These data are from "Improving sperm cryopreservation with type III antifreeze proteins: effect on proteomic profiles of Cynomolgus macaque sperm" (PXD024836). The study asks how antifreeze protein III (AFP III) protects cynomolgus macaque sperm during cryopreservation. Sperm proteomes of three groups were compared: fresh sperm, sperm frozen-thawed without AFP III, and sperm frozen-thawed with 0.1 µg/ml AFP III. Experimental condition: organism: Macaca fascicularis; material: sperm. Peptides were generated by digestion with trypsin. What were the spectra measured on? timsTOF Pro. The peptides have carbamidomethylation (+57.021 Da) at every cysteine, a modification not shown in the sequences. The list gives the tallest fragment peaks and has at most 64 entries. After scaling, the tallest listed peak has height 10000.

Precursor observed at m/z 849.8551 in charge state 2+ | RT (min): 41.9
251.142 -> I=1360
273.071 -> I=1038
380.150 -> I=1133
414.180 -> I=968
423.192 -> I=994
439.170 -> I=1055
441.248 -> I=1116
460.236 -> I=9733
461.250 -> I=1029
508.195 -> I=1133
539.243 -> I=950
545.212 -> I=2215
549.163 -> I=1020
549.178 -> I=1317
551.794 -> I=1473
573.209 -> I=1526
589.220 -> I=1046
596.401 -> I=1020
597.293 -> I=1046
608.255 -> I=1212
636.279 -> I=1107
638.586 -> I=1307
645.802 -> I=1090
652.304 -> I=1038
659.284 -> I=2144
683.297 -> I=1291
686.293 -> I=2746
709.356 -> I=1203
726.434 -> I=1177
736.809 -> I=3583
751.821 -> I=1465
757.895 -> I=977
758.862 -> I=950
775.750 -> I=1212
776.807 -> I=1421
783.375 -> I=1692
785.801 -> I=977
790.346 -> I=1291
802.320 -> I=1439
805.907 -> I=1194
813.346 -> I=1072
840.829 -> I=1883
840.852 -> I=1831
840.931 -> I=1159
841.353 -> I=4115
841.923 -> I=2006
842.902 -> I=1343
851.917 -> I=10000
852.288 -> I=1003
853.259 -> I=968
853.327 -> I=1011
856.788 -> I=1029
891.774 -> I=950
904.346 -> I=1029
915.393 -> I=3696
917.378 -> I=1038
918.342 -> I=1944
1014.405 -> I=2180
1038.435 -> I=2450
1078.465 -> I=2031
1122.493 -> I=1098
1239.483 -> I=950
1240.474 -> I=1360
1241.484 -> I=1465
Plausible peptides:
* PEWCLDDWHPSEK 99%
Chemical formula: C76H103N19O24S | Precursor error: -11.0 ppm | Intensity explained: 29% | Bonds covered: 7 of 12 | Measured neutral mass: 1697.696 Da | Specificity: one end was not made by the enzyme | Stretches of unproven order: P1-E2, W3-C4, P10-E12
Fragment assignments:
mz,ion
439.170,internal DWH
460.236,y4
545.212,a4
573.209,b4
597.293,y5
686.293,b5
736.809,y11(2+)
776.807,b12(2+)
783.375,y6
840.852,prec-18(2+)
841.353,prec-17(2+)
1239.483,b9